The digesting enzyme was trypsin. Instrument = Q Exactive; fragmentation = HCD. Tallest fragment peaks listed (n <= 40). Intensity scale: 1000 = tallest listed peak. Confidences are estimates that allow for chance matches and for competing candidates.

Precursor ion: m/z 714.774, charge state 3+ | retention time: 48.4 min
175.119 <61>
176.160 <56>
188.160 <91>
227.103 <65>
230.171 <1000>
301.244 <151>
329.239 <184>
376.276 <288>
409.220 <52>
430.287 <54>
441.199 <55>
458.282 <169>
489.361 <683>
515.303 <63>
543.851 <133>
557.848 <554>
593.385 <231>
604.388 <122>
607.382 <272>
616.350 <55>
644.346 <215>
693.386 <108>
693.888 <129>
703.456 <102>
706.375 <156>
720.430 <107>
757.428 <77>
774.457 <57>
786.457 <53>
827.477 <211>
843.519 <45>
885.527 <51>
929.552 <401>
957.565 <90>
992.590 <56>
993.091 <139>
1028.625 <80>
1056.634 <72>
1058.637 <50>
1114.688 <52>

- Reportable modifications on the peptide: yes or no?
  Yes. The peptide carries the following: a TMT 6/10/11-plex tag on the N-terminus, a TMT 6/10/11-plex tag on K6 and a TMT 6/10/11-plex tag on K13.

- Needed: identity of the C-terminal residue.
  K = lysine.

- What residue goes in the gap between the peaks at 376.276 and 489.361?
  It works out to 113.085, which fits leucine or isoleucine (L/I) (residue mass 113.084).

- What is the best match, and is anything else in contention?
  [TMT6plex]-VEGEIK[TMT6plex]VPEVDIK[TMT6plex]
ID confidence: confident, 99%
Competing matches: none in contention

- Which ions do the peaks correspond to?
    227.103 PE internal
  230.171 whole tag
  301.244 a_1
  329.239 b_1
  376.276 y_1
  430.287 a_2
  441.199 PEVD internal
  458.282 b_2
  489.361 y_2
  515.303 b_3
  557.848 b_6(2+)
  604.388 y_3
  607.382 b_7(2+)
  616.350 a_4
  644.346 b_4
  703.456 y_4
  720.430 b_9(2+)
  757.428 b_5
  827.477 b_11(2+)
  929.552 y_6
  1028.625 y_7
  1114.688 b_6

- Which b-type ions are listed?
  b1, b2, b3, b4, b5, b6, b7, b9 and b11.

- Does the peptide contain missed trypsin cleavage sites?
  1, namely after K6.

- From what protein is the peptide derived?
  AHNAK nucleoprotein (Ahnak, E9Q616), residues 2590 to 2602.

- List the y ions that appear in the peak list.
  y1, y2, y3, y4, y6 and y7.